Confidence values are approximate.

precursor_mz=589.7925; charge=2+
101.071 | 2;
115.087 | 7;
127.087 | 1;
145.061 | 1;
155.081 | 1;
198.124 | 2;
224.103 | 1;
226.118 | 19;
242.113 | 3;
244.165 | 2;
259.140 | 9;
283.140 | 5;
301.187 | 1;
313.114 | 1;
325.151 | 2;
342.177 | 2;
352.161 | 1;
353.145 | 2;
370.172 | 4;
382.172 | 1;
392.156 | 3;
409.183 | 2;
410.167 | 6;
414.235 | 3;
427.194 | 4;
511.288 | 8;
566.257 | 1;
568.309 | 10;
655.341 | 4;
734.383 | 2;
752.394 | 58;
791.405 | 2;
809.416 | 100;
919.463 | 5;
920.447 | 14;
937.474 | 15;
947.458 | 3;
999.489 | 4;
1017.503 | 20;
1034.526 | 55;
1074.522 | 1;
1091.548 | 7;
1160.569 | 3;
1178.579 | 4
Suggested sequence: SGPQGEAGPPGPK
Match confidence: likely
Annotated peaks: y2 = 244.165, y3 = 301.187, y8 = 752.394, y9 = 809.416, y10 = 937.474, y11 = 1034.526, y12 = 1091.548, b2 = 145.061, b3 = 242.113, b4 = 370.172, b5 = 427.194, y8-H2O = 734.383, y9-H2O = 791.405, y10-H2O = 919.463, y10-NH3 = 920.447, y11-NH3 = 1017.503, y12-NH3 = 1074.522, b3-H2O = 224.103, b4-H2O = 352.161, b4-NH3 = 353.145, b5-H2O = 409.183, b5-NH3 = 410.167, a4 = 342.177, p = 1178.579, internal-GP-CO = 127.087, internal-GP = 155.081, internal-PQ-CO = 198.124, internal-PQ = 226.118, internal-GPQ = 283.140, Q immonium = 101.071

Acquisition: Sample details: material: bone; setting: modern reference specimen. Proteolysis: trypsin. MS/MS acquired on Orbitrap Exploris 480.